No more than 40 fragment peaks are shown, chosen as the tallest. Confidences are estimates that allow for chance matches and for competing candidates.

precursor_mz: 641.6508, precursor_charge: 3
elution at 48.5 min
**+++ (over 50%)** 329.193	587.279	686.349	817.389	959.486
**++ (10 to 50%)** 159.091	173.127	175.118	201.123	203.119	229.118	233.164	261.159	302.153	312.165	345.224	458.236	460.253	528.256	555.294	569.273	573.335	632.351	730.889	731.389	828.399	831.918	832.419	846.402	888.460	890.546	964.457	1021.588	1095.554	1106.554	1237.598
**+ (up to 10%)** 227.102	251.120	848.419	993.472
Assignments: 175.118 -> y1, 329.193 -> y3, 458.236 -> y4, 587.279 -> y5, 686.349 -> y6, 817.389 -> y7, 964.457 -> y8, 846.402 -> b7, 959.486 -> b8, 1106.554 -> b9, 1237.598 -> b10, 312.165 -> y3-NH3, 569.273 -> y5-H2O, 173.127 -> int SL-CO, 201.123 -> int SL, 227.102 -> int EP, 229.118 -> int VE, 233.164 -> int LF-CO, 261.159 -> int LF, 159.091 -> imm W
Interpretation: WTDKDSLLFMVEEPGR (confidence 99%)
Mods: none | Theoretical neutral mass: 1921.9244 Da | Explained intensity: 66% | Protein match: Metal transporter CNNM4 (CNNM4, Q6P4Q7)

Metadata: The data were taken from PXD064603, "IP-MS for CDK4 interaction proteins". The sample material stems from Homo sapiens. Sample details: strain: HEK-293T; material: cells; genotype: Flag-CDK4 overexpression; treatment: anti-Flag immunoprecipitation; time: 48 h after transfection; extract: Flag M2-agarose pull-down, SDS-PAGE. The protease here was trypsin. The measurements used Orbitrap Fusion Lumos as the mass spectrometer and HCD for fragmentation.